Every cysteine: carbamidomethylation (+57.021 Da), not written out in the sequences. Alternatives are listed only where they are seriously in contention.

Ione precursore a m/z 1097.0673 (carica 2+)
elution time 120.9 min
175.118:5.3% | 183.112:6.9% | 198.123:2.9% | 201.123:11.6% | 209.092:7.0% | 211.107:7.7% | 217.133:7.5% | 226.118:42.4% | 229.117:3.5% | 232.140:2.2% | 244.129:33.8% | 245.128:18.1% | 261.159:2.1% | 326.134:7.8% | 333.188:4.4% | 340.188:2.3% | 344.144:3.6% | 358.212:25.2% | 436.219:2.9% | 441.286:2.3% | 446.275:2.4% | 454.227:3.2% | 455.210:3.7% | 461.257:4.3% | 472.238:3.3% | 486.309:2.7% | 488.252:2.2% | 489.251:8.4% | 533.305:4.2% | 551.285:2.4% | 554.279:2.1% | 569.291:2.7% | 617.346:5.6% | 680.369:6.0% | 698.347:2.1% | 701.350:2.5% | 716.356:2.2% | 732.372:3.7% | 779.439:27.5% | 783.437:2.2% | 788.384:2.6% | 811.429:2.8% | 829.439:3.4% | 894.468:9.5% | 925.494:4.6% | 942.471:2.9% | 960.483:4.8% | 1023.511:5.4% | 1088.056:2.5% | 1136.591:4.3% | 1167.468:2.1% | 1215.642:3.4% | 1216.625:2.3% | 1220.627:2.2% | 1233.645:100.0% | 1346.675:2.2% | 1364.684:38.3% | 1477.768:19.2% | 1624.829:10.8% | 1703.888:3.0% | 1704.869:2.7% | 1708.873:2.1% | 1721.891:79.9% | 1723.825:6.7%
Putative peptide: EVDKPFLMPIEDVFSITGR 99%
Elemental formula: C100H157N23O30S | Theoretical neutral mass: 2192.1187 Da | Precursor mass error: +0.6 ppm | Matched intensity: 84% | Cleavages seen: 17 of 18 | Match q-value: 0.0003 | Precursor neutral mass: 2192.120 Da | Order not fixed by the main ion series: E1-V2
Matched peaks: y1+ = 175.118; a2+ = 201.123; b2-H2O+ = 211.107; internal PF-CO = 217.133; b2+ = 229.117; y2+ = 232.140; internal DK = 244.129; internal PF = 245.128; internal FL = 261.159; b3-H2O+ = 326.134; y3+ = 333.188; internal PIE = 340.188; b3+ = 344.144; internal PFL = 358.212; y4+ = 446.275; b4-H2O+ = 454.227; b4-NH3+ = 455.210; b4+ = 472.238; internal KPFL = 486.309; internal DKPF = 488.252; internal PFLM = 489.251; y5+ = 533.305; b5-H2O+ = 551.285; internal PIEDV = 554.279; b5+ = 569.291; y6+ = 680.369; b6-H2O+ = 698.347; internal PIEDVF = 701.350; b6+ = 716.356; y7+ = 779.439; b7-H2O+ = 811.429; b7+ = 829.439; y8+ = 894.468; y16++ = 925.494; b8-H2O+ = 942.471; b8+ = 960.483; y9+ = 1023.511; prec-H2O++ = 1088.056; y10+ = 1136.591; y11-H2O+ = 1215.642; y11-NH3+ = 1216.625; y11+ = 1233.645; y12-H2O+ = 1346.675; y12+ = 1364.684; y13+ = 1477.768; y14+ = 1624.829; y15-H2O+ = 1703.888; y15-NH3+ = 1704.869; y15+ = 1721.891

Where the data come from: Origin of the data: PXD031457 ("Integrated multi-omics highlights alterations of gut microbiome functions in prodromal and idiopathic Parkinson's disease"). Experimental condition: organism: human gut metagenome; material: feces. enzyme=trypsin. Acquisition instrument: Q Exactive HF.